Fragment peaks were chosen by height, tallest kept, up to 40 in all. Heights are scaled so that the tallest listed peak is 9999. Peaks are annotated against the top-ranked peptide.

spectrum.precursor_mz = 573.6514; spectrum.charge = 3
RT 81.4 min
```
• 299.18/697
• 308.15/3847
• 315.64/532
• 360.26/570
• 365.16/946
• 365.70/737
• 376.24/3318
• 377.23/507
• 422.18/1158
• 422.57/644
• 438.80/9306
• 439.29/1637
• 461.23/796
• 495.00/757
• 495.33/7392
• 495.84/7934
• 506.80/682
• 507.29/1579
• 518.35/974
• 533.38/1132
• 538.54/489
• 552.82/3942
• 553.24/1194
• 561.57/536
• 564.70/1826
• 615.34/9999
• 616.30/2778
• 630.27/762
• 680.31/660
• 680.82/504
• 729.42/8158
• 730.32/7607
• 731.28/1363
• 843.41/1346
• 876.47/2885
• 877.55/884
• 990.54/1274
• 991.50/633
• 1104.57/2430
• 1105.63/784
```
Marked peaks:
360.26,y3
461.23,y4
518.35,y5
615.34,y6
308.15,y6^2
365.70,y7^2
843.41,y8
422.18,y8^2
990.54,y9
495.84,y9^2
533.38,b2
630.27,b3
315.64,b3^2
729.42,b4
876.47,b5
438.80,b5^2
495.33,b6^2
1104.57,b7
552.82,b7^2
680.31,b10^2
299.18,y6-H2O^2
616.30,y6+i
877.55,b5+i
991.50,y9+i
1105.63,b7+i
Sequences that fit:
1. (+304.21)-LDPVFLDPGTGQR: 99%
Modified residues: a TMTpro tag on the N-terminus; Elemental formula: C71[13C]7H124N18[15N]2O23; Share of listed intensity explained: 75%; Protein match: TNT domain-containing protein (KY5_7796, A0A291QMU7)

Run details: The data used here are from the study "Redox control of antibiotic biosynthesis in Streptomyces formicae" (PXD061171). The sample was sourced from Streptomyces formicae. Recorded for this sample: material: whole-cell biomass; medium: SFM agar; time: 5 days growth. Protease: trypsin. The instrument in this experiment was Orbitrap Eclipse; ions were fragmented by CID. Fragment tolerance: 0.5 m/z.